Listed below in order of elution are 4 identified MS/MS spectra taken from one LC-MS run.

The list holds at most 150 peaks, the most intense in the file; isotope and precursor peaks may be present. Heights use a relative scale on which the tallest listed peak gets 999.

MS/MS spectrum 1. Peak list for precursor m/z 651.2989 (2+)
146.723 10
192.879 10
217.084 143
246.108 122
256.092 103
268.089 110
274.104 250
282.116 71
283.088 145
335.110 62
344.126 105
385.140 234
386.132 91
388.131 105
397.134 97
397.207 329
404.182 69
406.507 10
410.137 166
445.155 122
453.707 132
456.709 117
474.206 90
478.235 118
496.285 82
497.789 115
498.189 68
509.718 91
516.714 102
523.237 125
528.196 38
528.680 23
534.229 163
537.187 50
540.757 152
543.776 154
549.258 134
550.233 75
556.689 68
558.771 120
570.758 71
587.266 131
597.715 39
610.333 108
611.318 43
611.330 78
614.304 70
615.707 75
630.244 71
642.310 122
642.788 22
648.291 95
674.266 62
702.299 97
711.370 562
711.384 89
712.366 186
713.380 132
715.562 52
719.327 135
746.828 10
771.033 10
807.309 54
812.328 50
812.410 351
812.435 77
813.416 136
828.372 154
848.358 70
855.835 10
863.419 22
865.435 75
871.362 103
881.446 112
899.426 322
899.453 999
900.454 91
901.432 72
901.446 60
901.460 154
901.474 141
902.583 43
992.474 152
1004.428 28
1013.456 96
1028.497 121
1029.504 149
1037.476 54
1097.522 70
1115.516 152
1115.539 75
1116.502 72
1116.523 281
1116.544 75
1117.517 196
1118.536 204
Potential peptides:
- GESESTTNVYSK (confidence 99%)
Annotated peaks:
246.108 a3
256.092 b3-H2O
274.104 b3
385.140 b4-H2O
397.207 y3
404.182 internal STTN
496.285 y4
549.258 y10-H2O^2+
610.333 y5
642.788 parent-NH3^2+
674.266 b7-H2O
711.370 y6
812.410 y7
813.416 y7 isotope
881.446 y8-H2O
899.453 y8
900.454 y8 isotope
1028.497 y9
1029.504 y9 isotope
1097.522 y10-H2O
1115.516 y10

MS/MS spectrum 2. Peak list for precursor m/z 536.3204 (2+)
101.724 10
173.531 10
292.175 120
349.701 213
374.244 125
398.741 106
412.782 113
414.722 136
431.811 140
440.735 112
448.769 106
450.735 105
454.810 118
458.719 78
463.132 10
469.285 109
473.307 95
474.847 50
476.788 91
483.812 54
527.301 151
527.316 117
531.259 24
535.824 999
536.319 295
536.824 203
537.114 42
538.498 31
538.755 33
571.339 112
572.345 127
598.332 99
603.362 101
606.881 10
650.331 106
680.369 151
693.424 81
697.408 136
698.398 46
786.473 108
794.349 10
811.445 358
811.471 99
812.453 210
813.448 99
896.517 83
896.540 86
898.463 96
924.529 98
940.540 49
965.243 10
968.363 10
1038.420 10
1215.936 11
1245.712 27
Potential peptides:
- AGRLAEVNLK selected as M+1 (confidence 99%)
Annotated peaks:
374.244 y3
469.285 b5
473.307 y4
527.301 parent-NH3^2+
535.824 parent^2+
598.332 b6
680.369 b7-NH3
697.408 b7
786.473 y7
811.445 b8
812.453 b8 isotope
924.529 b9

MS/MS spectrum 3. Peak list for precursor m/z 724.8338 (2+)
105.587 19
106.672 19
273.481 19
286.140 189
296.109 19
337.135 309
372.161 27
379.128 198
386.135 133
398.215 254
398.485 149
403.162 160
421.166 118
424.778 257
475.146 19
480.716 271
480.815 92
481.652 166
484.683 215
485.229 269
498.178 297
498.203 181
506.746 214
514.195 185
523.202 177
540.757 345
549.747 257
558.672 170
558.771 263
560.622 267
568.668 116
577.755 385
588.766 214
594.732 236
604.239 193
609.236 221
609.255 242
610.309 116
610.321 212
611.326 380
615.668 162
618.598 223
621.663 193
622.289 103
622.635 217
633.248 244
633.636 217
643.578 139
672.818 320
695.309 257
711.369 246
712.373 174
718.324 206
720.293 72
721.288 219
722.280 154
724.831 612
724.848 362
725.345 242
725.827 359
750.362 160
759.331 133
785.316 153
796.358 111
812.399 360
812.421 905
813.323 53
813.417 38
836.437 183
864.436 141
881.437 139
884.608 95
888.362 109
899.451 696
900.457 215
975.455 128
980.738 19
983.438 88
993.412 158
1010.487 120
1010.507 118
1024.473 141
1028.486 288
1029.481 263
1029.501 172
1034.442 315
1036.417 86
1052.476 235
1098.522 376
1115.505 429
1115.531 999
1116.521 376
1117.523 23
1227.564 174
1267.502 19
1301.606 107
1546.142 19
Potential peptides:
- FGESESTTNVYSK (confidence 99%)
Annotated peaks:
403.162 b4-H2O
421.166 b4
549.747 y10-NH3^2+
610.321 y5
711.369 y6
712.373 y6 isotope
720.293 b7-H2O
724.831 parent^2+
812.421 y7
881.437 y8-H2O
899.451 y8
900.457 y8 isotope
1010.487 y9-H2O
1028.486 y9
1029.481 y9 isotope
1034.442 b10-H2O
1052.476 b10
1115.531 y10
1227.564 y11-NH3
1301.606 y12

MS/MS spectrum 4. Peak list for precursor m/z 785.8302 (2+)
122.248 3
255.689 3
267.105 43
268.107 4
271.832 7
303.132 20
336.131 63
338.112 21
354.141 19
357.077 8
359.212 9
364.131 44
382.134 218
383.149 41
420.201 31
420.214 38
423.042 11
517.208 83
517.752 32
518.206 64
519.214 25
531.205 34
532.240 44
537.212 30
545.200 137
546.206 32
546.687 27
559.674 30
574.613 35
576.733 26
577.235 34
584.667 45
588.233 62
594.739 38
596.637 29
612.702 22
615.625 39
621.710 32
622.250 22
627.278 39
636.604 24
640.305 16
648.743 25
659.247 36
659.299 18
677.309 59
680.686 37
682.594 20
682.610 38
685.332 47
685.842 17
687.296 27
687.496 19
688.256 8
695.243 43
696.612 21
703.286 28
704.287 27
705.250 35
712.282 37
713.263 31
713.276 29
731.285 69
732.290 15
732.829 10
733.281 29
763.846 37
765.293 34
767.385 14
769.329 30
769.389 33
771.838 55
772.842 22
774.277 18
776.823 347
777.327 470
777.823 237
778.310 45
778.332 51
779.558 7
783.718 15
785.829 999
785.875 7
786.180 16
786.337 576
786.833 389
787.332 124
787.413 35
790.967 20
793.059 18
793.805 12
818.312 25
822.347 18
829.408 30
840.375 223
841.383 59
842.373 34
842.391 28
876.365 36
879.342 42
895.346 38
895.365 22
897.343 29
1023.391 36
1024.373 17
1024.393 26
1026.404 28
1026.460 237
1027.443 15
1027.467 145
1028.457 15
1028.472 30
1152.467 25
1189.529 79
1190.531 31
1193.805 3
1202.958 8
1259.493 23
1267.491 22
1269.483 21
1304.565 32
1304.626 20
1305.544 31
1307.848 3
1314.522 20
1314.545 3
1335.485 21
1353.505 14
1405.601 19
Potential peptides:
- [+27.9949]-HTDYWYEQDSAK (confidence 90%)
Annotated peaks:
267.105 b2
268.107 b2 isotope
354.141 a3
364.131 b3-H2O
382.134 b3
420.214 y4
517.208 a4
545.200 b4
546.206 b4 isotope
659.299 y6-H2O
677.309 y6
703.286 y11^2+
713.263 b5-H2O
731.285 b5
732.290 b5 isotope
776.823 parent-H2O^2+
777.327 parent-NH3^2+
777.823 parent-NH3^2+ isotope
778.332 parent-NH3^2+ 2nd isotope
785.829 parent^2+
786.337 parent^2+ isotope
786.833 parent^2+ 2nd isotope
787.332 parent^2+ 3rd isotope
822.347 y7-H2O
840.375 y7
841.383 y7 isotope
842.391 y7 2nd isotope
1023.391 b7
1024.393 b7 isotope
1026.460 y8
1027.467 y8 isotope
1028.472 y8 2nd isotope
1189.529 y9
1190.531 y9 isotope
1304.565 y10
1335.485 b10-H2O
1353.505 b10
1405.601 y11

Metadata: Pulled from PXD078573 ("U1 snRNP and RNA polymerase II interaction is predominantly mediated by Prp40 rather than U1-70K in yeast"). The sample derives from Saccharomyces cerevisiae. The study asks how yeast U1 snRNP binds RNA polymerase II, testing U1-70K mutants and Prp40. For mass spectrometry, purified yeast pol II was mixed with the Prp40 FF4-6 fragment and crosslinked. Crosslinked peptides were enriched by size-exclusion chromatography and fractions were analysed to map interaction sites. Sample details: material: purified pol II–Prp40 FF4-6 complex; extract: size-exclusion enriched crosslinked peptides. Enzyme: trypsin. The spectra were recorded on timsTOF SCP.